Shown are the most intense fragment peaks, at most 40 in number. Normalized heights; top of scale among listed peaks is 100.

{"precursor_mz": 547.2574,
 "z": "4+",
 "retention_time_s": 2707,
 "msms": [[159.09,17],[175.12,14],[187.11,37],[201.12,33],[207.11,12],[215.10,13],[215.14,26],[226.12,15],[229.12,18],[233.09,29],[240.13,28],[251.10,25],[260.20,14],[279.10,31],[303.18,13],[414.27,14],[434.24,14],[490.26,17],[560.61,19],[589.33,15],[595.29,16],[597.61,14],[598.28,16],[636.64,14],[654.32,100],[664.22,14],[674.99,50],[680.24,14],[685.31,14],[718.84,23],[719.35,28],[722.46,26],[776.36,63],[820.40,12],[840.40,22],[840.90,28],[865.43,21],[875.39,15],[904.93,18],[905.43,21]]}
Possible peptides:
1. YDVEKDEPIRDGN[Deamidated]GYC[Propionamide]IK (medium)
Observed mass: 2185.000 Da
Peak identities: 260.20 y2 +IK; 434.24 y3 +C[Propionamide]; 654.32 y5 +GY; 718.84 y12++; 776.36 y13++ +D; 840.40 y14++ +K; 560.61 y14+++; 904.93 y15++ +E; 636.64 y16+++ +V; 674.99 y17+++ +D; 279.10 b2 +YD; 251.10 a2; 187.11 int. DV-CO; 201.12 int. VE-CO; 215.10 int. DV; 229.12 int. VE; 840.90 y14++ isotope; 905.43 y15++ isotope

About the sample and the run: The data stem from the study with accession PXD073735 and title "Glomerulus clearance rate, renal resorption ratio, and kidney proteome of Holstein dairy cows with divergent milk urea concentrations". The sample comes from Bos taurus. Experimental condition: strain: German Holstein; material: kidney cortex and medulla; medium: total mixed ration, 15% crude protein. The peptides come from proteins digested with trypsin. Mass spectrometer used: Q Exactive HF.